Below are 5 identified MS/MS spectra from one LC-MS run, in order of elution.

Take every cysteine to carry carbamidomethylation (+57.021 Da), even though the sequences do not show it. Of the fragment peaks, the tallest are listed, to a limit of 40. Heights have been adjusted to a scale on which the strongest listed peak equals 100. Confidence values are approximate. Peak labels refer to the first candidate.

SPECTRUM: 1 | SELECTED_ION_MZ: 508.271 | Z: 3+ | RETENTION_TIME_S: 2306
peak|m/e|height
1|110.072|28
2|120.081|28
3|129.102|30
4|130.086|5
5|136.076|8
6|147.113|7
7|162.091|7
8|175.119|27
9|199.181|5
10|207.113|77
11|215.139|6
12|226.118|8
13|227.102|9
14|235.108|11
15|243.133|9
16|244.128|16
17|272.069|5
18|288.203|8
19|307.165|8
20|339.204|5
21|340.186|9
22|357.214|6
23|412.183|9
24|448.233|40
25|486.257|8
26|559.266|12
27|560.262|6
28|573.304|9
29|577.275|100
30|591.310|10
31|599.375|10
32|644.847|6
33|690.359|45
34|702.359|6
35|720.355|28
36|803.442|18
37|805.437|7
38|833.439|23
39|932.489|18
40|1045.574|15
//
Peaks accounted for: 175.119 = y(1) +R, 288.203 = y(2) +I, 448.233 = y(3) +C, 577.275 = y(4) +E, 690.359 = y(5) +L, 803.442 = y(6) +L, 932.489 = y(7) +E, 1045.574 = y(8) +L, 644.847 = y(10)^2 +DK, 235.108 = b(2) +SF, 591.310 = b(5) +DKL, 720.355 = b(6) +E, 833.439 = b(7) +L, 559.266 = y(4)-H2O, 573.304 = b(5)-H2O, 207.113 = a(2), 215.139 = internal-LE-CO, 243.133 = internal-LE, 244.128 = internal-DK, 357.214 = internal-DKL, 486.257 = internal-DKLE, 120.081 = imm. F
Suggested sequence: SFDKLELLECIR
Est. probability: 0.99
Competing matches: none found
Bond coverage: 9 of 11

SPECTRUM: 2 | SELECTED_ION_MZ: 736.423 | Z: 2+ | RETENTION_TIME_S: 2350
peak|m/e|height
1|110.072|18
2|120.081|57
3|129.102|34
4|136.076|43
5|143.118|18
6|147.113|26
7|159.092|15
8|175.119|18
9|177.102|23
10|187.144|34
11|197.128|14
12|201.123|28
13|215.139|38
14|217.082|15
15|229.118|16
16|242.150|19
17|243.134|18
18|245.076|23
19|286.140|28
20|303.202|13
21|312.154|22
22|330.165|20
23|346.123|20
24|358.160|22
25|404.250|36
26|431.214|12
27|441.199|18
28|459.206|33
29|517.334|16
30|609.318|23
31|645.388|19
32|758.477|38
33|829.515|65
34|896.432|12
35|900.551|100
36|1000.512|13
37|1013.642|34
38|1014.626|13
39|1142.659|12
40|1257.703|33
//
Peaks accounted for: 147.113 = y(1) +K, 303.202 = y(3) +GV, 404.250 = y(4) +T, 517.334 = y(5) +I, 645.388 = y(6) +Q, 758.477 = y(7) +L, 829.515 = y(8) +A, 900.551 = y(9) +A, 1013.642 = y(10) +L, 1257.703 = y(12) +DE, 215.139 = b(2) +LT, 330.165 = b(3) +D, 459.206 = b(4) +E, 129.102 = y(1)-H2O, 197.128 = b(2)-H2O, 312.154 = b(3)-H2O, 441.199 = b(4)-H2O, 187.144 = a(2), 431.214 = a(4), 217.082 = internal-TD, 242.150 = internal-LQ, 243.134 = internal-EL, 245.076 = internal-DE, 346.123 = internal-TDE, 358.160 = internal-DEL
Suggested sequence: LTDELAALQITGVK
Est. probability: 0.99
Competing matches: none found
Bond coverage: 11 of 13

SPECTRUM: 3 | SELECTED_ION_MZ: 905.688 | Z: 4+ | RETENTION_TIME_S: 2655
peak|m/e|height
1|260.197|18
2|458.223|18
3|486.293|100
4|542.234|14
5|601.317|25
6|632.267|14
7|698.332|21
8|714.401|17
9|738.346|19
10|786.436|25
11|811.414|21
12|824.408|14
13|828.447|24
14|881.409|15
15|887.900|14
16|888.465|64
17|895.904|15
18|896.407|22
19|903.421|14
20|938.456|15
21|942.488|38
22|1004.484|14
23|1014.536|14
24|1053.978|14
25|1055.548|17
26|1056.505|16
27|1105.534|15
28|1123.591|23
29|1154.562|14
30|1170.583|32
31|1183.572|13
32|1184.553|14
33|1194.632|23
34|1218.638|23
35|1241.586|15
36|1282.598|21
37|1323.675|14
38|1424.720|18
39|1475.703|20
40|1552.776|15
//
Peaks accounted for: 260.197 = y(2) +LK, 486.293 = y(4) +PE, 601.317 = y(5) +D, 714.401 = y(6) +L, 828.447 = y(7) +N, 942.488 = y(8) +N, 458.223 = b(5), 903.421 = b(9), 1475.703 = b(14), 738.346 = b(14)^2, 1282.598 = b(24)^2, 811.414 = y(7)-NH3, 632.267 = internal-PNTGFD
Suggested sequence: ADIGTPSNFQHIGHVGWDPNTGFDLNNLDPELK as its M+1 isotope
Est. probability: 0.90
Competing matches: none found
Bond coverage: 10 of 32

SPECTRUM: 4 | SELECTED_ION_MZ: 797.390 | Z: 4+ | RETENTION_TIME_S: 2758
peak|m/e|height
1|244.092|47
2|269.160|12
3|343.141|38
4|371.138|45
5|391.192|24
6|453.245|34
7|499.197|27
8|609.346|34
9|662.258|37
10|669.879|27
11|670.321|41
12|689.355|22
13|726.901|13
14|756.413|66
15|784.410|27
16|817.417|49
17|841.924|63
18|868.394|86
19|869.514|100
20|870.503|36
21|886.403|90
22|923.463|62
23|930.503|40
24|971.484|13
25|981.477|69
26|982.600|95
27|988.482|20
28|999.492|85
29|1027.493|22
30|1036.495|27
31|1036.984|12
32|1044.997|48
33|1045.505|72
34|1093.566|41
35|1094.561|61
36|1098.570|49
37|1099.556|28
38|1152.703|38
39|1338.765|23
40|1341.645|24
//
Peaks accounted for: 269.160 = y(2) +HL, 453.245 = y(4) +PS, 609.346 = y(5) +R, 756.413 = y(6) +F, 869.514 = y(7) +L, 982.600 = y(8) +I, 1152.703 = y(10) +GI, 1338.765 = y(12) +GE, 669.879 = y(12)^2, 726.901 = y(13)^2 +N, 784.410 = y(14)^2 +D, 841.924 = y(15)^2 +D, 923.463 = y(16)^2 +Y, 1044.997 = y(18)^2 +NE, 670.321 = b(6), 886.403 = b(8) +ES, 999.492 = b(9) +L, 1098.570 = b(10) +V, 1341.645 = b(12) +NE, 1036.495 = y(18)-NH3^2, 391.192 = b(7)-H2O^2, 868.394 = b(8)-H2O, 981.477 = b(9)-H2O, 244.092 = internal-NE, 1045.505 = y(18)^2 isotope
Suggested sequence: FAHTNVESLVNEYDDNGEGIILFRPSHL
Est. probability: 0.99
Competing matches: none found
Bond coverage: 16 of 27

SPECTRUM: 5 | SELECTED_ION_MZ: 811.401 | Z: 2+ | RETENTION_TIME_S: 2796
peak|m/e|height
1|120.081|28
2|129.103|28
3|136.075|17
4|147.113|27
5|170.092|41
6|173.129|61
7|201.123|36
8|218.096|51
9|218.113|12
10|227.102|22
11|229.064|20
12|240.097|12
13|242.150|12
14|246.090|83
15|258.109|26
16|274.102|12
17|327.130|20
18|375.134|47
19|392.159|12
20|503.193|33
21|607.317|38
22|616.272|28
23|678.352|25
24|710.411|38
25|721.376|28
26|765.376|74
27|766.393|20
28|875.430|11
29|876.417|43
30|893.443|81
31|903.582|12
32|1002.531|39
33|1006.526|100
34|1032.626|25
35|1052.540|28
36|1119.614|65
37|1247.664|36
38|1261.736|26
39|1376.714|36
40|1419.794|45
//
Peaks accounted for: 147.113 = y(1) +K, 607.317 = y(5), 678.352 = y(6) +A, 765.376 = y(7) +S, 893.443 = y(8) +Q, 1006.526 = y(9) +L, 1119.614 = y(10) +L, 1247.664 = y(11) +Q, 1376.714 = y(12) +E, 246.090 = b(2) +NM, 375.134 = b(3) +E, 503.193 = b(4) +Q, 616.272 = b(5) +L, 129.103 = y(1)-H2O, 875.430 = y(8)-H2O, 876.417 = y(8)-NH3, 229.064 = b(2)-NH3, 218.096 = a(2), 240.097 = internal-EQ-H2O, 242.150 = internal-QL, 258.109 = internal-EQ
Suggested sequence: NMEQLLQSASMELK
Est. probability: 0.99
Competing matches: none found
Bond coverage: 9 of 13

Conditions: Source organism: Homo sapiens. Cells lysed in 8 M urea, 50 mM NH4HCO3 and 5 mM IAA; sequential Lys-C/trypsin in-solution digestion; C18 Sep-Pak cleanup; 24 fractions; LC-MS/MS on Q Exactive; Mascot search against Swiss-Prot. Sample conditions: run type: fraction series; strain: Hep3B; material: cells; health: hepatocellular carcinoma; method: Q Exactive, data-dependent LC-MS/MS; fraction: fraction 10. Fragmentation | HCD.